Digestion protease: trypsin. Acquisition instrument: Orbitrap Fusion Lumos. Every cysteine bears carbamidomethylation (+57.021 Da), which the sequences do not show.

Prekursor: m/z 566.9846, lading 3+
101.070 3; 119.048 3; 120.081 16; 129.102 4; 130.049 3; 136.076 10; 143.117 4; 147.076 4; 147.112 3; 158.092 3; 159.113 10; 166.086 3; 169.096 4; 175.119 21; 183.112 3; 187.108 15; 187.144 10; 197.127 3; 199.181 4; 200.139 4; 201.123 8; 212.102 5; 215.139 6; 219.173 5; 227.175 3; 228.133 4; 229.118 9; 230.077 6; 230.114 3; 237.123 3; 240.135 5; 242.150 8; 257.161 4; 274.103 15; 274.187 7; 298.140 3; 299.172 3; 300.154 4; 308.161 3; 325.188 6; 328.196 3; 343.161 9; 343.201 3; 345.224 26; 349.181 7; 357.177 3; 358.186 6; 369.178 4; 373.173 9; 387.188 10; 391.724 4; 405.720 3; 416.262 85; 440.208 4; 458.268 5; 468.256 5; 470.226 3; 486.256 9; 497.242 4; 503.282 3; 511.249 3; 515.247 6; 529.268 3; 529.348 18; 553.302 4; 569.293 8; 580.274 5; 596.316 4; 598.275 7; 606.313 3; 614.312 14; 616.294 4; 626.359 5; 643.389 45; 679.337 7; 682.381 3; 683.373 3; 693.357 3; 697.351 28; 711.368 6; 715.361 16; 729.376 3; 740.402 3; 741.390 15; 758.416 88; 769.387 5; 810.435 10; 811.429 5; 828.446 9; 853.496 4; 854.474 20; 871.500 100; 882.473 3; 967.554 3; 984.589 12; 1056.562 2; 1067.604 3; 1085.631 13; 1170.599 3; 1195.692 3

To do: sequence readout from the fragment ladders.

With a charge of 3+, the precursor at m/z 566.9846 amounts to 1697.932 Da as a neutral molecule.

From a start of water plus a proton (19.018), the y ions read from the C-terminal end:
y1 175.119: +156.101 = R
y2 274.187: +99.068 = V
y3 345.224: +71.037 = A
y4 416.262: +71.038 = A
y5 529.348: +113.086 = L/I
y6 643.389: +114.041 = N
y7 758.416: +115.027 = D
y8 871.500: +113.084 = L/I
y9 984.589: +113.089 = L/I
y10 1085.631: +101.042 = T
Mass difference, last y ion to MH+: 613.31 = a stretch that the mass alone does not identify

Stepping through the b ions from the N-terminus, beginning from a proton (1.007):
b2 187.108: +186.101 = maybe S + V; order not shown
b 373.173: +186.065 = maybe W, or A + D, or E + G; order not shown
b 486.256: +113.083 = L/I
b 614.312: +128.056 = Q
b 715.361: +101.049 = T
b 828.446: +113.085 = L/I
b 1056.562: +228.116 = maybe D + L/I, or E + V; order not shown
b 1170.599: +114.037 = N

Result: [gap 186.101][gap 186.065]LQTLLDNLAAVR, incomplete where a mass is shown. Each L may be isoleucine.

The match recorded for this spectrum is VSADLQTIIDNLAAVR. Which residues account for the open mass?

- VS: calculated 186.100, observed 186.101
- AD: calculated 186.064, observed 186.065
Whole peptide: calculated 1697.931 Da, measured 1697.932.

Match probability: 0.99
Peak assignments:
m/z 101.07: imm(Q)
m/z 158.09: y(1)-NH3
m/z 159.11: a(2)
m/z 169.10: b(2)-H2O
m/z 175.12: y(1)
m/z 187.11: b(2)
m/z 187.14: int(TI-CO)
m/z 197.13: int(TI-H2O)
m/z 199.18: int(II-CO)
m/z 200.14: int(NL-CO)
m/z 201.12: int(DL-CO)
m/z 212.10: int(QT-H2O)
m/z 215.14: int(TI)
m/z 227.18: int(II)
m/z 228.13: int(NL)
m/z 229.12: int(DL)
m/z 230.08: int(DN)
m/z 230.11: int(QT)
m/z 240.14: b(3)-H2O
m/z 242.15: int(LQ)
m/z 257.16: y(2)-NH3
m/z 274.10: int(SAD)
m/z 274.19: y(2)
m/z 299.17: int(NLA)
m/z 300.15: int(ADL)
m/z 325.19: int(LQT-H2O)
m/z 328.20: y(3)-NH3
m/z 343.16: int(IDN)
m/z 343.20: int(LQT)
m/z 345.22: y(3)
m/z 357.18: int(DLQ)
m/z 373.17: b(4)
m/z 387.19: int(SADL)
m/z 416.26: y(4)
m/z 486.26: b(5)
m/z 529.35: y(5)
m/z 614.31: b(6)
m/z 626.36: y(6)-NH3
m/z 643.39: y(6)
m/z 697.35: b(7)-H2O
m/z 715.36: b(7)
m/z 740.40: y(7)-H2O
m/z 741.39: y(7)-NH3
m/z 758.42: y(7)
m/z 810.44: b(8)-H2O
m/z 828.45: b(8)
m/z 853.50: y(8)-H2O
m/z 854.47: y(8)-NH3
m/z 871.50: y(8)
m/z 967.55: y(9)-NH3
m/z 984.59: y(9)
m/z 1056.56: b(10)
m/z 1085.63: y(10)
m/z 1170.60: b(11)